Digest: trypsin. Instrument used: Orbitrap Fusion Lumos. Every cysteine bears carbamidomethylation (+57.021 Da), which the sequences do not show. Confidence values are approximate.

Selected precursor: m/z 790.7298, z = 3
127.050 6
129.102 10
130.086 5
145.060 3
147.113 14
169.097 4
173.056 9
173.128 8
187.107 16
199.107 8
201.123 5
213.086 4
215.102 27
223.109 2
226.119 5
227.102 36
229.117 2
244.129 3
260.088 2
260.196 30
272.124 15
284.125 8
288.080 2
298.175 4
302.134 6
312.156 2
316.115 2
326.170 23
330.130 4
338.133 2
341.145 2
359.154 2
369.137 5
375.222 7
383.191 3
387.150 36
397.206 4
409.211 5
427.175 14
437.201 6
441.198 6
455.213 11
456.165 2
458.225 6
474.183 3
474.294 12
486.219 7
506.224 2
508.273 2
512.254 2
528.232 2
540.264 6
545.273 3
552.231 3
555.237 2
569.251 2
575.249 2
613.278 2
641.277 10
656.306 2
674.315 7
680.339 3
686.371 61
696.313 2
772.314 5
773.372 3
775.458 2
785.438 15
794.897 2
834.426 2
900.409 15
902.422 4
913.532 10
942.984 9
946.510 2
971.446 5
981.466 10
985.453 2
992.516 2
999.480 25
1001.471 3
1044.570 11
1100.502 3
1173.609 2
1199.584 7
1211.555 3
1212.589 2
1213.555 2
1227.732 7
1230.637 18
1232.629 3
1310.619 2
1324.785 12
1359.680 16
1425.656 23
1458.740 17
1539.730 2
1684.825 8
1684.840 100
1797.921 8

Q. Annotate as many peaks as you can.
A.
147.113: y1+
260.196: y2+
375.222: y3+
474.294: y4+
686.371: y6+
785.438: y7+
913.532: y8+
1044.570: y9+
1173.609: y10+
1230.637: y11+
1359.680: y12+
680.339: y12++
1458.740: y13+
1684.840: y15+
1797.921: y16+
942.984: y17++
992.516: y18++
173.056: b2+
272.124: b3+
387.150: b4+
486.219: b5+
129.102: y1-H2O+
130.086: y1-NH3+
369.137: b4-H2O+
555.237: b6-H2O+
145.060: a2+
244.129: a3+
359.154: a4+
458.225: a5+
169.097: int VS-H2O
173.128: int SL-CO
187.107: int VS
199.107: int PE-CO
201.123: int SL
213.086: int PD
215.102: int DV
227.102: int PE
229.117: int EV
284.125: int DVS-H2O
298.175: int SLP
302.134: int DVS
312.156: int VPD
316.115: int EGE
326.170: int PEV
330.130: int DVD
455.213: int PEVE
540.264: int PDVDI
641.277: int PEVEGE

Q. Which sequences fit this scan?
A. GDVDVSLPEVEGEMKVPDVDIK (high)

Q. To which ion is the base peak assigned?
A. The peak at m/z 1684.840 comes from y15+, that is, the last 15 residues (PEVEGEMKVPDVDIK), charge 1+.

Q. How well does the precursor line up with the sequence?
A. Referenced to the computed m/z of 790.7297, the error is +0.2 ppm.

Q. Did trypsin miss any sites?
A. 1 altogether: after K15.